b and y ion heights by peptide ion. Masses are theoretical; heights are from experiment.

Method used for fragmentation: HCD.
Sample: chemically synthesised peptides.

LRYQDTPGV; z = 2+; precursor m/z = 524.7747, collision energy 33
118.0863;6 (y1)
175.1077;4 (y2)
270.1924;6 (b2)
272.1605;100 (y3)
338.6743;2 (b5²⁺)
373.2082;3 (y4)
389.1981;6 (b6²⁺)
433.2558;2 (b3)
437.7245;1 (b7²⁺)
561.3143;9 (b4)
676.3413;90 (b5)
777.3890;76 (b6)
931.4632;19 (b8)

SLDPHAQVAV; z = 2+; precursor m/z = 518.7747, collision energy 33
118.0863;69 (y1)
189.1234;73 (y2)
201.1234;53 (b2)
288.1918;3 (y3)
316.1503;20 (b3)
375.1825;20 (b7²⁺)
413.2031;2 (b4)
424.7167;5 (b8²⁺)
487.2875;2 (y5)
550.2620;17 (b5)
621.2991;30 (b6)
624.3464;11 (y6)
721.3992;35 (y7)
749.3577;100 (b7)
836.4261;10 (y8)
848.4261;67 (b8)
919.4632;24 (b9)

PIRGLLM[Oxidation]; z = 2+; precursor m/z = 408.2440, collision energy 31
166.0532;100 (y1)
211.1441;2 (b2)
269.1790;13 (b5²⁺)
279.1373;18 (y2)
325.7210;3 (b6²⁺)
367.2452;15 (b3)
424.2667;16 (b4)
537.3508;93 (b5)
605.3439;18 (y5)
650.4348;69 (b6)
718.4280;21 (y6)

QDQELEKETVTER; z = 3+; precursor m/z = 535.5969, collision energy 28
175.1190;19 (y1)
203.1082;6 (y3²⁺)
244.0928;18 (b2)
252.6425;6 (y4²⁺)
303.1663;5 (y5²⁺)
304.1616;10 (y2)
405.2092;100 (y3)
431.7351;44 (y7²⁺)
496.2564;35 (y8²⁺)
500.7327;2 (b8²⁺)
501.1940;2 (b4)
504.2776;66 (y4)
551.2566;5 (b9²⁺)
552.7984;65 (y9²⁺)
605.3253;73 (y5)
614.2780;4 (b5)
617.3197;49 (y10²⁺)
681.3490;29 (y11²⁺)
734.3679;53 (y6)
738.8625;47 (y12²⁺)
743.3206;3 (b6)
862.4629;10 (y7)
871.4156;1 (b7)
991.5055;5 (y8)
1104.5895;2 (y9)

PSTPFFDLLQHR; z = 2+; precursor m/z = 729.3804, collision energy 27
175.1190;9 (y1)
185.0921;10 (b2)
286.1397;18 (b3)
312.1779;10 (y2)
440.2365;11 (y3)
464.7536;2 (y7²⁺)
530.2609;1 (b5)
538.2878;7 (y8²⁺)
553.3205;9 (y4)
586.8142;99 (y9²⁺)
637.3380;54 (y10²⁺)
666.4045;16 (y5)
677.3293;2 (b6)
680.8541;16 (y11²⁺)
781.4315;19 (y6)
792.3563;4 (b7)
928.4999;24 (y7)
1018.5244;1 (b9)
1075.5684;14 (y8)
1146.5830;1 (b10)
1172.6211;100 (y9)
1273.6688;8 (y10)
1283.6418;5 (b11)
1360.7008;9 (y11)

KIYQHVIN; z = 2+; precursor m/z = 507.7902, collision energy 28
133.0608;35 (y1)
242.1863;7 (b2)
246.1448;45 (y2)
305.6690;4 (y5²⁺)
335.6872;50 (b5²⁺)
345.2133;3 (y3)
385.2214;100 (b6²⁺)
441.7634;52 (b7²⁺)
482.2722;18 (y4)
533.3082;6 (b4)
610.3307;4 (y5)
670.3671;78 (b5)
769.4355;97 (b6)
773.3940;36 (y6)
882.5196;14 (b7)
886.4781;17 (y7)

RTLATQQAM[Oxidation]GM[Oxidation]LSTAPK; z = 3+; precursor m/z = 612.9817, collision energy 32
147.1128;16 (y1)
244.1656;85 (y2)
258.1561;1 (b2)
272.1661;7 (b5²⁺)
315.2027;22 (y3)
336.1954;17 (b6²⁺)
371.2401;21 (b3)
382.2046;3 (y7²⁺)
400.2247;27 (b7²⁺)
416.2504;13 (y4)
435.7432;27 (b8²⁺)
442.2773;73 (b4)
484.2330;12 (y9²⁺)
503.2824;39 (y5)
509.2609;6 (b9²⁺)
519.7515;7 (y10²⁺)
537.7717;11 (b10²⁺)
543.3250;67 (b5)
611.2894;10 (b11²⁺)
616.3665;31 (y6)
667.8314;2 (b12²⁺)
671.3835;100 (b6)
763.4019;10 (y7)
799.4421;52 (b7)
820.4233;70 (y8)
870.4792;35 (b8)
967.4587;41 (y9)
1017.5146;8 (b9)
1038.4958;26 (y10)
1074.5360;4 (b10)
1166.5544;6 (y11)
1221.5714;2 (b11)

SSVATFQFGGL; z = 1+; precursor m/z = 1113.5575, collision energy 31
132.1019;15 (y1)
189.1234;38 (y2)
246.1448;47 (y3)
274.1397;84 (b3)
345.1768;65 (b4)
393.2133;91 (y4)
446.2245;100 (b5)
521.2719;84 (y5)
593.2930;62 (b6)
721.3515;45 (b7)
868.4199;29 (b8)

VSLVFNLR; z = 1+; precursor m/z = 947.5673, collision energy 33
175.1190;100 (y1)
187.1077;12 (b2)
288.2030;25 (y2)
300.1918;64 (b3)
399.2602;45 (b4)
402.2459;19 (y3)
546.3286;13 (b5)
549.3143;21 (y4)
773.4556;16 (b7)

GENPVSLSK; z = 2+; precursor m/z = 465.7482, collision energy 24
147.1128;3 (y1)
187.0713;60 (b2)
234.1448;8 (y2)
301.1143;19 (b3)
315.6947;23 (y6²⁺)
347.2289;4 (y3)
372.7162;50 (y7²⁺)
398.1670;2 (b4)
434.2609;18 (y4)
533.3293;9 (y5)
630.3821;100 (y6)
744.4250;58 (y7)

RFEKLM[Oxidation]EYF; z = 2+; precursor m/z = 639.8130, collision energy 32
166.0863;93 (y1)
304.1768;17 (b2)
329.1496;100 (y2)
337.7029;6 (b5²⁺)
411.2206;20 (b6²⁺)
433.2194;96 (b3)
475.7419;70 (b7²⁺)
557.2735;94 (b8²⁺)
561.3143;85 (b4)
674.3984;98 (b5)
821.4338;43 (b6)
846.4066;6 (y6)
950.4764;41 (b7)
1113.5398;6 (b8)

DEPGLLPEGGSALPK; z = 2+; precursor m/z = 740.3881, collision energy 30
147.1128;2 (y1)
244.1656;12 (y2)
245.0768;6 (b2)
357.2496;2 (y3)
399.1510;8 (b4)
428.2322;5 (y9²⁺)
484.7742;2 (y10²⁺)
512.2351;14 (b5)
618.3533;54 (y13²⁺)
625.3192;9 (b6)
629.3617;4 (y7)
758.4043;3 (y8)
855.4570;100 (y9)
968.5411;22 (y10)
1081.6252;2 (y11)
1138.6466;3 (y12)
1235.6995;4 (y13)